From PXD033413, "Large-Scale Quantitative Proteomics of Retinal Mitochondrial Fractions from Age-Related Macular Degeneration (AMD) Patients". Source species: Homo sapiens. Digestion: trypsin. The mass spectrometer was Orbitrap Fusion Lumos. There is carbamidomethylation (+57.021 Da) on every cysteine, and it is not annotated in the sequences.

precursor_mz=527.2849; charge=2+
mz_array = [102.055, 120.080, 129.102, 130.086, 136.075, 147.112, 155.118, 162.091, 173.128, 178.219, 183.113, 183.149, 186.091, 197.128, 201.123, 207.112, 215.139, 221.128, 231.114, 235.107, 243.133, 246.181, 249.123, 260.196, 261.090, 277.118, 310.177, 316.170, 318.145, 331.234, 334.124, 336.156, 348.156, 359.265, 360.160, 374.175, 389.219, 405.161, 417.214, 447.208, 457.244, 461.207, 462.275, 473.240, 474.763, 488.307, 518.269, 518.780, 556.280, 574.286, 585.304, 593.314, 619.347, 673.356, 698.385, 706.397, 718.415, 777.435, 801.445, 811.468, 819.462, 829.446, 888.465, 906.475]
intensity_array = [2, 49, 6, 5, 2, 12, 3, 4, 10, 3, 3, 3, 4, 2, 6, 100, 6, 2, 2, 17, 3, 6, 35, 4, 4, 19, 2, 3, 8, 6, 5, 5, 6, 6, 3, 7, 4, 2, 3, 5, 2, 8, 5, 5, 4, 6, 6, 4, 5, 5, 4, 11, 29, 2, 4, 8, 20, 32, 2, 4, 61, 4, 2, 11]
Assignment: SFTVMELVK, near certain, 99%
Mods: none | Chemical formula: C48H80N10O14S | Calculated mass: 1052.5576 Da | Precursor error: -2.2 ppm | Bonds covered: 7 of 8 | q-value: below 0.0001 | Taxon: Homo sapiens | Observed mass: 1052.555 Da | Stretches of unproven order: S1-F2
Fragment annotation:
y1: 147.11
y2: 246.18
y3: 359.27
y4: 488.31
y5: 619.35
y5++: 310.18
y6: 718.42
y7: 819.46
b2: 235.11
b3: 336.16
y1-H2O: 129.10
y1-NH3: 130.09
y7-H2O: 801.45
y8-H2O++: 474.76
b3-H2O: 318.15
b4-H2O: 417.21
a2: 207.11
int. TV-CO: 173.13
int. TV-H2O: 183.11
int. TV: 201.12
int. FT-CO: 221.13
int. VM: 231.11
int. FT: 249.12
int. ME: 261.09
int. VME: 360.16
int. MEL: 374.18
int. TVME: 461.21
int. VMEL: 473.24
immonium E: 102.06
immonium F: 120.08
Another precursor seems to contribute: ELLIQFYK (2+), giving b2 243.13, y3 457.24, y4 585.30, y5 698.39, y6 811.47